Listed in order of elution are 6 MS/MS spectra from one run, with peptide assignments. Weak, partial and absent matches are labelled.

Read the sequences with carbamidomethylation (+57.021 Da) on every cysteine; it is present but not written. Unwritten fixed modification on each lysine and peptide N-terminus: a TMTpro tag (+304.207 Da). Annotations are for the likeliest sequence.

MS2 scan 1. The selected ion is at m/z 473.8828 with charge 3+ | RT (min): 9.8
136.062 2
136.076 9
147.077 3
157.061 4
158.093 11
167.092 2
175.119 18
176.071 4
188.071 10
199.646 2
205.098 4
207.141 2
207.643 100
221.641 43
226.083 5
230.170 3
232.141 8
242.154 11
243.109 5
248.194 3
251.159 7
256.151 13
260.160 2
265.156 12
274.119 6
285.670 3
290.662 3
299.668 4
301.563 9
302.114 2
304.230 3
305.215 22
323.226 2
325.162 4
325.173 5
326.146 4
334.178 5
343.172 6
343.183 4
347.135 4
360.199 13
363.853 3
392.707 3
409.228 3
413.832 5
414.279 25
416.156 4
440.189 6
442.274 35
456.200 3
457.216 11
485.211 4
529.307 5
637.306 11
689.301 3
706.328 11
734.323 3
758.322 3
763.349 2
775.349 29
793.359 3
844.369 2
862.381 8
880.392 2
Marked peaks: 221.641: b1 2+ | 442.274: b1 | 414.279: a1 | 305.215: intact tag | 175.119: y1 | 256.151: b2-H2O 2+ | 360.199: y3 | 265.156: b2 2+ | 457.216: y4-NH3 | 706.328: y6-H2O | 158.093: y1-NH3 | 637.306: y5 | 136.076: Y immonium | 232.141: y2 | 343.172: y3-NH3 | 529.307: b2 | 243.109: int(NQ) | 299.668: b3-H3PO4 2+ | 343.183: b4-H3PO4 2+ | 793.359: y7-H3PO4 | 880.392: y8-H3PO4
Likeliest peptide: HSS[Phospho]SYNQGR (65%) or HSSS[Phospho]YNQGR (30%)
The fragments leave the site open.
Species: Mus musculus

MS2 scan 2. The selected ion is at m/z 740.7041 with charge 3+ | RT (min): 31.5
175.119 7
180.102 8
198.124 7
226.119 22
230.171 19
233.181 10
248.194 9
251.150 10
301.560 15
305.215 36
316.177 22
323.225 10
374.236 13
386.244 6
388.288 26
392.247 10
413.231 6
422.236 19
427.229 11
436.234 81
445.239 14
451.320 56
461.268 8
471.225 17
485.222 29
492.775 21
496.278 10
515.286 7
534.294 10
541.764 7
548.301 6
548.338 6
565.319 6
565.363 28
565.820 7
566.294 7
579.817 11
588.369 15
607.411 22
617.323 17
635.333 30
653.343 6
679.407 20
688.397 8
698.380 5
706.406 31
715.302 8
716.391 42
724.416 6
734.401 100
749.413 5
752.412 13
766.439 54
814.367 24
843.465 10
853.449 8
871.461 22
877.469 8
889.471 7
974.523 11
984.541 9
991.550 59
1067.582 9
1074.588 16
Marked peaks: 734.401: b5-H3PO4 | 436.234: b6-H3PO4 2+ | 991.550: y6 | 451.320: y1 | 766.439: y4 | 305.215: intact tag | 635.333: b4-H3PO4 | 485.222: b6 2+ | 565.363: y2 | 814.367: b5-H2O | 226.119: int(PQ) | 871.461: b6-H3PO4 | 492.775: b7-H3PO4 2+ | 679.407: y3 | 1074.588: y7-CH4SO | 974.523: y6-NH3 | 392.247: b1 | 496.278: y6 2+ | 251.150: int(HL) | 984.541: b7-H3PO4 | 715.302: b4-H2O | 461.268: b2-H3PO4 | 877.469: y5-NH3 | 541.764: b7 2+ | 566.294: b8-H3PO4 2+ | 198.124: int(PQ-CO) | 548.338: y2-NH3 | 548.301: b3-H3PO4 | 749.413: y4-NH3
Likeliest peptide: SS[Phospho]SSVHLM[Oxidation]PQSNNK (40%) or S[Phospho]SSSVHLM[Oxidation]PQSNNK (30%) or SSS[Phospho]SVHLM[Oxidation]PQSNNK (25%)
The fragments leave the site open.
Species: Mus musculus

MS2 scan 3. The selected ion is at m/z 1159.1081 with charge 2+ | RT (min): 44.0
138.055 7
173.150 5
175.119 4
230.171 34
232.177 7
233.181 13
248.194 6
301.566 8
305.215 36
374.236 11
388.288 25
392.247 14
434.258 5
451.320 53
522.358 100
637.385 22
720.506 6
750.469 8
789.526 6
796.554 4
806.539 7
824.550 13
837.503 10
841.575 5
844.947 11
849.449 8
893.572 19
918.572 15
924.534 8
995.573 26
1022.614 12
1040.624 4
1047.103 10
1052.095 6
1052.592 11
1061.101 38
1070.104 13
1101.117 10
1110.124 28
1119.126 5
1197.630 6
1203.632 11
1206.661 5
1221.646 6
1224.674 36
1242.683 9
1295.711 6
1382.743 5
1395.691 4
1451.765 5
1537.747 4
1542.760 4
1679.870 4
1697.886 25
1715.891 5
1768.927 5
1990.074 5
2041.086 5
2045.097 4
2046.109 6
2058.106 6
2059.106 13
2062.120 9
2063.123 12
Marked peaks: 522.358: y2 | 451.320: y1 | 305.215: intact tag | 1224.674: b6-H3PO4 | 1110.124: precursor-H3PO4 2+ | 995.573: y7 | 1697.886: b11-H3PO4 | 637.385: y3 | 893.572: b3-H3PO4 | 392.247: b1 | 824.550: b2 | 1022.614: b4-H3PO4 | 837.503: y5 | 750.469: y4 | 849.449: b11-H3PO4 2+ | 924.534: y6 | 806.539: b2-H2O | 1197.630: y9 | 1295.711: b7-H3PO4 | 1382.743: b8-H3PO4 | 1768.927: b12-H3PO4 | 796.554: a2 | 1395.691: y11-H3PO4
Likeliest peptide: SKS[Phospho]ESDASSLDAK (60%) or SKSES[Phospho]DASSLDAK (35%)
The fragments leave the site open.
Species: Mus musculus

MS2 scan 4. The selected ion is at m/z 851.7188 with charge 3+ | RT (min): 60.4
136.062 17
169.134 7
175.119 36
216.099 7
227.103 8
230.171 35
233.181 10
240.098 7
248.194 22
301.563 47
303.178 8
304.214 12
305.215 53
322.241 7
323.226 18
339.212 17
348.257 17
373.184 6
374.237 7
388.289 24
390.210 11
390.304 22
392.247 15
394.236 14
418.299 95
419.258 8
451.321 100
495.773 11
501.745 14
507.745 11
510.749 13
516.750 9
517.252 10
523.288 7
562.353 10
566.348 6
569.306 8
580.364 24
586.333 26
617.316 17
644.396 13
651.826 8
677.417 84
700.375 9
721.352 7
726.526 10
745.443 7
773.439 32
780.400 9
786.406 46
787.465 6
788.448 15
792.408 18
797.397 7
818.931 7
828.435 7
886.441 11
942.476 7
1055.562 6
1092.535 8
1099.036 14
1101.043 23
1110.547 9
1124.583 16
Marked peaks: 305.215: intact tag | 175.119: y1 | 586.333: y5 | 617.316: b8-H3PO4 2+ | 1124.583: y10-H3PO4 | 392.247: b1 | 495.773: b6-H3PO4 2+ | 390.210: y3 | 700.375: y6 | 303.178: y2 | 569.306: y5-NH3 | 942.476: y8 | 721.352: b4-H3PO4 | 818.931: y14-H3PO4 2+ | 828.435: y7 | 523.288: b2 | 373.184: y3-NH3 | 1055.562: y9
Likeliest peptide: SMES[Phospho]LRQDS[Phospho]LNQNPVSQR (98%)
Species: Mus musculus

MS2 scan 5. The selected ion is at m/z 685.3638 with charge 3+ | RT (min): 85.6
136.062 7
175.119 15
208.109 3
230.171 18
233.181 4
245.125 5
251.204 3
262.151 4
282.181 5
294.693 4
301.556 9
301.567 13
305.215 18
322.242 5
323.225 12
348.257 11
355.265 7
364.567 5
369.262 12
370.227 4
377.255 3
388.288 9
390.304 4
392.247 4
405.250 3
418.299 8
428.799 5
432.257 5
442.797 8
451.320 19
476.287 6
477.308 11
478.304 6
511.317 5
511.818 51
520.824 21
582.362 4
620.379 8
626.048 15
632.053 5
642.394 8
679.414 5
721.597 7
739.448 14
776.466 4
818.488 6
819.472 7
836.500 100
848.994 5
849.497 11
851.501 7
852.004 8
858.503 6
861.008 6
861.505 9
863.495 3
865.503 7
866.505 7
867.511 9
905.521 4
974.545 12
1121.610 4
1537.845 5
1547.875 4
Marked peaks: 836.500: y8 | 305.215: intact tag | 175.119: y1 | 739.448: y7 | 369.262: b1 2+ | 477.308: b3-H3PO4 2+ | 442.797: b2 2+ | 642.394: y6 | 819.472: y8-NH3 | 818.488: y8-H2O | 478.304: int(PPLAV) | 476.287: int(PPPLA) | 282.181: int(PLA) | 432.257: y4 | 245.125: y2-NH3 | 262.151: y2 | 370.227: y7 2+ | 905.521: y9-H3PO4 | 405.250: int(PPPL)
Likeliest peptide: KFS[Phospho]S[Phospho]PPPLAVSR (99%)
Species: Mus musculus

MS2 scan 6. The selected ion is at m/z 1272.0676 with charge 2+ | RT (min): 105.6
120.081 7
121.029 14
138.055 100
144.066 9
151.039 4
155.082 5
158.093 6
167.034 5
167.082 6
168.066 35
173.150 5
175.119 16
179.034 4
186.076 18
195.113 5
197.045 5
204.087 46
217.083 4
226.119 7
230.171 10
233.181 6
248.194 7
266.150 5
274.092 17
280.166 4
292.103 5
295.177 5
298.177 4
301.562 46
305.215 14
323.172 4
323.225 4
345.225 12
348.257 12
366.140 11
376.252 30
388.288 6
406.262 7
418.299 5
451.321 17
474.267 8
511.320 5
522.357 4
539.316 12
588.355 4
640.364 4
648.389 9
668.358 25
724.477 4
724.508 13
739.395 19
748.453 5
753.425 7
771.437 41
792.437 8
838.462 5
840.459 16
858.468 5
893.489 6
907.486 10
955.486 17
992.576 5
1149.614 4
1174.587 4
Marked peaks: 771.437: y7 | 376.252: b1 | 668.358: b3 | 739.395: b4 | 955.486: y9-H3PO4 | 175.119: y1 | 840.459: y8-H3PO4 | 305.215: intact tag | 345.225: y3 | 539.316: b2 | 348.257: a1 | 907.486: b6-H3PO4 | 474.267: y4 | 753.425: y7-H2O | 158.093: y1-NH3 | 511.320: a2 | 838.462: b5 | 640.364: a3 | 280.166: int(PSL-H2O) | 298.177: int(PSL) | 1149.614: b8-H3PO4
Likeliest peptide: AYEAVS[Phospho]IEQDDS[Phospho]PSLELGR (98%)
Species: Mus musculus

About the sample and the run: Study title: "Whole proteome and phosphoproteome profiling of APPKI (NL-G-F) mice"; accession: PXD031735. Sample: Mus musculus. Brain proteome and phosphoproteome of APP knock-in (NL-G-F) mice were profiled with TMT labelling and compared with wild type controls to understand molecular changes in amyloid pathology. Sample details: material: brain. The protease here was trypsin. MS/MS on Q Exactive HF, fragmentation by HCD.